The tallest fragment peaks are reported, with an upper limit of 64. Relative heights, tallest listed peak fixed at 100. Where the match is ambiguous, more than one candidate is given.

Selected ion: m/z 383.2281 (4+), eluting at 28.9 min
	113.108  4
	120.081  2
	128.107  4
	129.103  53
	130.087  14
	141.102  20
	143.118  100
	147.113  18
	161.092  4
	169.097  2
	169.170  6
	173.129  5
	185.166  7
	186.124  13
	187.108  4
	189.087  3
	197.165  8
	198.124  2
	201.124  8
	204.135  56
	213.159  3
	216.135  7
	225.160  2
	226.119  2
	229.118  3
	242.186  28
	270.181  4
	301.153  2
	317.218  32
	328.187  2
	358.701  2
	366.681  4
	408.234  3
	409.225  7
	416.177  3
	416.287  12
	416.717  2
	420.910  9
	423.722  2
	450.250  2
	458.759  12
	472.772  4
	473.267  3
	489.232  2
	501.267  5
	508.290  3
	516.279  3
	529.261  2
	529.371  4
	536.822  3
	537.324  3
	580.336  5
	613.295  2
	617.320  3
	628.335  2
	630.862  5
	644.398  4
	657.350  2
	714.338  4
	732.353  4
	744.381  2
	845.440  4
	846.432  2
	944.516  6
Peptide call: [+57.0215]-LVTSKGDKDIVIGK
Reliability: leaning, 70%
Fragment annotation: [(147.113, "y1"), (204.135, "y2"), (317.218, "y3"), (416.287, "y4"), (529.371, "y5"), (644.398, "y6"), (472.772, "y9^2+"), (536.822, "y10^2+"), (580.336, "y11^2+"), (630.862, "y12^2+"), (420.910, "y12^3+"), (270.181, "b2"), (501.267, "b9^2+"), (129.103, "y1-18"), (130.087, "y1-17"), (186.124, "y2-18"), (187.108, "y2-17"), (143.118, "a1"), (242.186, "a2"), (161.092, "internal TS-28"), (173.129, "internal VT-28"), (185.166, "internal IV-28"), (189.087, "internal TS"), (198.124, "internal SK-18"), (201.124, "internal VT"), (213.159, "internal IV"), (216.135, "internal SK"), (229.118, "internal DI"), (301.153, "internal KGD"), (328.187, "internal DIV"), (416.177, "internal GDKD"), (537.324, "y10^2+ 13C")]

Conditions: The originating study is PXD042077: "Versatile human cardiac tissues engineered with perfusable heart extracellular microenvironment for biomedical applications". The material is from Sus scrofa domesticus. Conditions of this sample: material: decellularized heart extracellular matrix hydrogel. Proteolysis: trypsin. The fragmentation method was HCD, and the measurements were made on Q Exactive HF.